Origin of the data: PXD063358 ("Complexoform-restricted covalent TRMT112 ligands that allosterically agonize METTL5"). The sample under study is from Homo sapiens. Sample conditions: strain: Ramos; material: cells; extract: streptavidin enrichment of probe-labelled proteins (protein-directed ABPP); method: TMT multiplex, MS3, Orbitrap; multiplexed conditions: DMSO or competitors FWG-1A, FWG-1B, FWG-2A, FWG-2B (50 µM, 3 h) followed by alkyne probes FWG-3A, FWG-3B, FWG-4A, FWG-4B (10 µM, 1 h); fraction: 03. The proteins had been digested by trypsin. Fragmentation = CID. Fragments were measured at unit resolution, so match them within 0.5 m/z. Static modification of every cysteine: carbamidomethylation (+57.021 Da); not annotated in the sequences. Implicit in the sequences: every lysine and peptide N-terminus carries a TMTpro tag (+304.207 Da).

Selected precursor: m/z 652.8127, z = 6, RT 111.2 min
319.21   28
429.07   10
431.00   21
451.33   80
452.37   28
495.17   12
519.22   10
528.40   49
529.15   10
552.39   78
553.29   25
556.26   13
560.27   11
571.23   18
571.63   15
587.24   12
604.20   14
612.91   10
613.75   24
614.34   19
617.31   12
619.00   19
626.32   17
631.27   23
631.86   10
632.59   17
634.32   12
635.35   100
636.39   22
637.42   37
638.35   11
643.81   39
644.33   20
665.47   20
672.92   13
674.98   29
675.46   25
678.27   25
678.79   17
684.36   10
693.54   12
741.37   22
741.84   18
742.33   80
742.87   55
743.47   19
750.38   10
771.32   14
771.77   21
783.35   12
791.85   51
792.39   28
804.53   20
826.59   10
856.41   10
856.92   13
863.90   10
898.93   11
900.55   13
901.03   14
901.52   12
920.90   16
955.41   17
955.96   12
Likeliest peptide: RQDEDYDEQVEESLQDEDDNDVYILTK
Probability correct: 0.90
Mods: only the fixed ones | Elemental formula: C153[13C]14H257N37[15N]4O66 | Calculated mass: 3910.8365 Da | Error: -1.0 ppm | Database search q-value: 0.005 | From protein: Importin-5 (IPO5, O00410) | Location: 815-841 | Species: Homo sapiens | Order not fixed by the main ion series: R1-Q9, E12-D19, N20-I24
Peak assignments: 451.33 y1 | 452.37 y1 M+1 | 552.39 y2 | 553.29 y2 M+1 | 635.35 y8^2+ | 665.47 y3 | 742.33 b9^2+ | 791.85 b10^2+ | 856.41 b11^2+